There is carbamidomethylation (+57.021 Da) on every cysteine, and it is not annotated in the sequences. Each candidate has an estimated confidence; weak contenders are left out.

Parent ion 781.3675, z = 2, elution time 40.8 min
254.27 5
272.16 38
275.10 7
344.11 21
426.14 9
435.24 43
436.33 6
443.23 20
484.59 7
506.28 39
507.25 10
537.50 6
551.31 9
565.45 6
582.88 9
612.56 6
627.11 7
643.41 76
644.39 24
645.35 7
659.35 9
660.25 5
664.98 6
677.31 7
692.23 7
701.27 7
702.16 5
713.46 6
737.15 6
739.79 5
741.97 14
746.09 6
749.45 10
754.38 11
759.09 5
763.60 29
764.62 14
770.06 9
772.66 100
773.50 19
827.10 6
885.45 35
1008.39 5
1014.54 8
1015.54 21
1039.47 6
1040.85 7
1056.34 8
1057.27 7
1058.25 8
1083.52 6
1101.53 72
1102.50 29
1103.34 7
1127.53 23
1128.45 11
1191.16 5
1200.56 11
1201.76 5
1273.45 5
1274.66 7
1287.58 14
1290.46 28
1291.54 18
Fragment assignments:
272.16  y2
275.10  b2
344.11  b3-18
435.24  y3
436.33  y3 isotope
443.23  b4-18 or y7^2
506.28  y4
507.25  y4 isotope
551.31  y9^2
643.41  y5
644.39  y5 isotope
677.31  b6
701.27  y12^2
754.38  y6-18
772.66  p-18^2
885.45  y7
1014.54  y8
1039.47  b9-17
1056.34  b9
1083.52  y9-18
1101.53  y9
1102.50  y9 isotope
1127.53  b10
1128.45  b10 isotope
1200.56  y10
1273.45  b11-17
1287.58  y11
1290.46  b11
1291.54  b11 isotope
ID: CNSVSELEHAYPR
Confidence in the match: 0.99
PTMs: only the fixed ones
Elemental formula: C65H100N20O23S
Calculated mass: 1560.6991 Da
Matched intensity: 70%
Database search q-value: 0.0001
Order not shown by the fragments: L7-E8, P12-R13

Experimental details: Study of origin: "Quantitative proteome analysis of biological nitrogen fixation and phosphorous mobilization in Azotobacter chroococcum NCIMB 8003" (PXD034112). Label-free quantitative proteomics of the free-living diazotroph Azotobacter chroococcum grown under nitrogen-fixing (diazotrophic) and/or phosphorus-mobilizing conditions. Cells were sampled at matched growth and consumption rates to compare proteome changes between conditions. The dataset was later reanalysed to test how statistical methods affect functional enrichment. The sample: organism: Azotobacter chroococcum; strain: NCIMB 8003; material: cells. Enzymatic digestion was performed using trypsin. The instrument in this experiment was Orbitrap Fusion; ions were fragmented by CID. Fragment masses are of low resolution, good to about 0.5 m/z.